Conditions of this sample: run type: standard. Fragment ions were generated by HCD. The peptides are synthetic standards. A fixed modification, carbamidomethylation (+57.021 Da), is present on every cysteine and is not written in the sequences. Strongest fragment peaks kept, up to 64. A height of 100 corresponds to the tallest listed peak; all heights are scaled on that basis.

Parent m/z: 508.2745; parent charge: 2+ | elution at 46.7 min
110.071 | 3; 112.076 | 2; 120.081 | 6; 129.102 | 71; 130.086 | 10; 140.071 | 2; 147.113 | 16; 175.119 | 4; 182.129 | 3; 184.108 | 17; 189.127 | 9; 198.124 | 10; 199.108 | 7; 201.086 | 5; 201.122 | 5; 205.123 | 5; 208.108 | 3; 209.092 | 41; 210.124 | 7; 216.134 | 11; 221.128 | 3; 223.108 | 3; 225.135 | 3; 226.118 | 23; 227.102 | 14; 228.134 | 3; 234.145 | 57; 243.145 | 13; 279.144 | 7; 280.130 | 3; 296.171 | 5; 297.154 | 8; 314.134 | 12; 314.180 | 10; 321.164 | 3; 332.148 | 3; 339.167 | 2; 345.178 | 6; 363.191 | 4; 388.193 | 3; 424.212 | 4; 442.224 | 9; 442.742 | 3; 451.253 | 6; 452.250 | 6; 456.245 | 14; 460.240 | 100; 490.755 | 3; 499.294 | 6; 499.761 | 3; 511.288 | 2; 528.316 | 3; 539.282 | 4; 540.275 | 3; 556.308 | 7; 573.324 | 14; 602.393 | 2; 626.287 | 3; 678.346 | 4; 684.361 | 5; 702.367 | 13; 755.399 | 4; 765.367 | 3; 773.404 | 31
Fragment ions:
m/z 460.240: y4
m/z 129.102: y1-H2O
m/z 234.145: y2
m/z 209.092: int(PE-H2O)
m/z 773.404: y7
m/z 226.118: b2-NH3
m/z 147.113: y1
m/z 227.102: int(PE)
m/z 573.324: y5
m/z 243.145: b2
m/z 702.367: y6
m/z 314.134: int(PES)
m/z 216.134: y2-H2O
m/z 130.086: y1-NH3
m/z 314.180: b3
m/z 297.154: b3-NH3
m/z 199.108: int(PE-CO)
m/z 556.308: b5
m/z 451.253: y8^2
m/z 345.178: y3-H2O
m/z 296.171: b3-H2O
m/z 684.361: y6-H2O
m/z 201.086: int(AE)
m/z 755.399: y7-H2O
m/z 539.282: b5-NH3
m/z 363.191: y3
m/z 499.761: prec-NH3^2
m/z 225.135: b2-H2O
m/z 528.316: a5
m/z 442.742: y8-NH3^2
Interpretation: NKAEIPESK (99%)
Formula: C43H74N12O16 | Mass error: -0.1 ppm | Precursor neutral mass: 1014.534 Da | Residues whose order the peaks leave open: none